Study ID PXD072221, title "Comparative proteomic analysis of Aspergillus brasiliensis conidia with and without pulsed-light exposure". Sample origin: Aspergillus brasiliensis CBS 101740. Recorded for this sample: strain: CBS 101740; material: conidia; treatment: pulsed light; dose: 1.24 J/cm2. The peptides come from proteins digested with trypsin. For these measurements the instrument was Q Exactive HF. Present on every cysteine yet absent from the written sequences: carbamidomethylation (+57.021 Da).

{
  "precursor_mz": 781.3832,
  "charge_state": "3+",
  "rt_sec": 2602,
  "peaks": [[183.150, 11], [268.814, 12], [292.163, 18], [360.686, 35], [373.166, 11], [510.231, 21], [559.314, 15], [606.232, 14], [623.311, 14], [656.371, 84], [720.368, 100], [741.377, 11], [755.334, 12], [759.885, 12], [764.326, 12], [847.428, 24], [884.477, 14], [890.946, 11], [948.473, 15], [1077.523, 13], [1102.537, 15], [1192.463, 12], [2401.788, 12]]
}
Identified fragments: 510.231 is y4 | 623.311 is y5 +L | 720.368 is y6 +P | 360.686 is y6^2 | 948.473 is y8 +DI | 1077.523 is y9 +E | 292.163 is b2 +YK | 847.428 is b9 | 1102.537 is b12 +GPT | 755.334 is b15^2 +YED | 559.314 is y5-CH4SO | 656.371 is y6-CH4SO | 884.477 is y8-CH4SO | 606.232 is internal PTYED
Putative peptide: YKPSASAAAGPTYEDIPLTSM(ox)R
Estimated confidence: highly likely
PTMs: oxidation on M21; Elemental formula: C102H160N26O35S; Calculated monoisotopic mass: 2341.1260 Da; Explained intensity: 79%; Backbone bonds with an ion: 9 of 21; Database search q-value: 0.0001; Order not shown by the fragments: Y1-K2, P3-A9, G10-T12, T19-R22